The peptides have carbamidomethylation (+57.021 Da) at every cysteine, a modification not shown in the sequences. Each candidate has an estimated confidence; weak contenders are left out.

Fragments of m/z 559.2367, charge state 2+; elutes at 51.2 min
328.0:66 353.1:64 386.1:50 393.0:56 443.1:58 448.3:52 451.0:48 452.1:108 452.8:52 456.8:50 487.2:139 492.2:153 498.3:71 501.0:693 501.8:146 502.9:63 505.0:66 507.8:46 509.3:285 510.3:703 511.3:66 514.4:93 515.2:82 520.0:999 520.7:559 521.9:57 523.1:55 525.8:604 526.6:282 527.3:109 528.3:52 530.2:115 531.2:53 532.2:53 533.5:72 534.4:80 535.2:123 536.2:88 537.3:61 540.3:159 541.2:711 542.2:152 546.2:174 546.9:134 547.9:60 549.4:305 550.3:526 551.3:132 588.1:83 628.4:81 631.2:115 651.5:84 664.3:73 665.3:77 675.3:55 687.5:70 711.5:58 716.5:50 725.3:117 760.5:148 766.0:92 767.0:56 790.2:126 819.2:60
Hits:
- EVVDSTTSS(+79.97)L: about even
- EVVDSTTS(+79.97)SL: less likely
- EVVDSTT(+79.97)SSL: less likely
Too few site-determining ions to place the modification firmly.
Protein match: Metabotropic glutamate receptor 2 (Grm2, Q14BI2)
Location: 863-872
Observed mass: 1116.459 Da
Interpreted peaks for the first candidate: 510.3: prec-H3PO4++; 550.3: prec-H2O++; 487.2: y4; 790.2: y7; 530.2: b5; 631.2: b6; 588.1: y5; 328.0: b3; 819.2: b8; 443.1: b4; 675.3: y6; 531.2: b5 isotope; 386.1: y3

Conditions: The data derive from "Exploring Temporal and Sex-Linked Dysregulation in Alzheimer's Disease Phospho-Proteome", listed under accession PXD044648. Material from Mus musculus was analysed. Experimental condition: material: hippocampus; time: 9 months of age; extract: TiO2-enriched phosphopeptides. Digestion: trypsin. Tandem mass spectra were obtained on LTQ Orbitrap Elite by means of CID fragmentation. MS2 resolution: low (0.5 m/z tolerance).